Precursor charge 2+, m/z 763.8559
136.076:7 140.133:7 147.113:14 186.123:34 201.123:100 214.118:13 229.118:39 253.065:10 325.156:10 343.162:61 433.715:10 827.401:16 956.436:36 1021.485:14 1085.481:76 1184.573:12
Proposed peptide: DINVEEAAM(+15.99)VYEK
Match probability: 99%
Other candidates: n/a
Modifications: oxidation on M9
Chemical formula: C65H103N15O25S
Precursor mass error: +0.1 ppm
Intensity explained: 91%
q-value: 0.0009
Protein match: Isochorismatase domain-containing protein 1-like isoform X1 (LOC113504084, A0A7E5WNS2)
Protein positions: 72-84
Protein's organism: Trichoplusia ni
Order not fixed by the main ion series: D1-I2, A7-E12
Fragment annotation:
136.076 imm Y
147.113 y1
186.123 internal NV-28
201.123 a2
214.118 internal NV
229.118 b2
325.156 b3-18
343.162 b3
827.401 y7
956.436 y8
1021.485 y9-64
1085.481 y9

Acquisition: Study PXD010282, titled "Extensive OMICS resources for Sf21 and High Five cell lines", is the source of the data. Species in the dataset: Spodoptera frugiperda and Trichoplusia ni. The sample: strain: High Five; material: cells; extract: tryptic peptides, high pH reversed-phase prefractionated; method: MaxQuant Andromeda peak list, HCD FTMS. Proteolysis was carried out with trypsin. Processing: isotope clusters collapsed and converted to charge 1; other peaks left as measured.